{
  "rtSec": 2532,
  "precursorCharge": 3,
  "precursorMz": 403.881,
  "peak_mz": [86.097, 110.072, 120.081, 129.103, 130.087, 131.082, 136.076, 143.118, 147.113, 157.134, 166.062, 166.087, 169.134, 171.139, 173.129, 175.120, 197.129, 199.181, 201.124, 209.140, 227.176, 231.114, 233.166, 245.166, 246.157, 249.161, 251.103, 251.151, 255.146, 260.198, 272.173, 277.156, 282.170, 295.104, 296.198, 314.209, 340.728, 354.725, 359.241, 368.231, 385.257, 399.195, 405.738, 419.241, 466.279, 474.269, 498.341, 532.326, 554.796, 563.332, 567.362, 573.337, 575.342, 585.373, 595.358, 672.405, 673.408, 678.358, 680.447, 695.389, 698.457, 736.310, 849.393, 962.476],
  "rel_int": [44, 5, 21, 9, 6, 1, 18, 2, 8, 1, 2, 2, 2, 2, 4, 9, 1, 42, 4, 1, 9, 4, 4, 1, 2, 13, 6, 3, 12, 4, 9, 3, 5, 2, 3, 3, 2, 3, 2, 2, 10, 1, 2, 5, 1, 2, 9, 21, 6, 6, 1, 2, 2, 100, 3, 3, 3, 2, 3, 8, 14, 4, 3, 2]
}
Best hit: TGDRFMELLK, probability 90%
Chemical formula: C53H88N14O16S; Monoisotopic mass: 1208.6223 Da; Bond coverage: 3 of 9; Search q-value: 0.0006; Observed mass: 1208.621 Da
Interpreted peaks: 86.097 (imm. L/I) | 120.081 (imm. F) | 129.103 (y1-H2O+) | 147.113 (y1+) | 130.087 (y1-NH3+) | 554.796 (y9++) | 260.198 (y2+) | 131.082 (a2+)

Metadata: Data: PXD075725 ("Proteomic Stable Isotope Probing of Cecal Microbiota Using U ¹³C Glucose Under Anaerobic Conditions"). The peptides result from digestion with trypsin. The peptide ions were fragmented by HCD; the mass spectrometer was Orbitrap Fusion Lumos.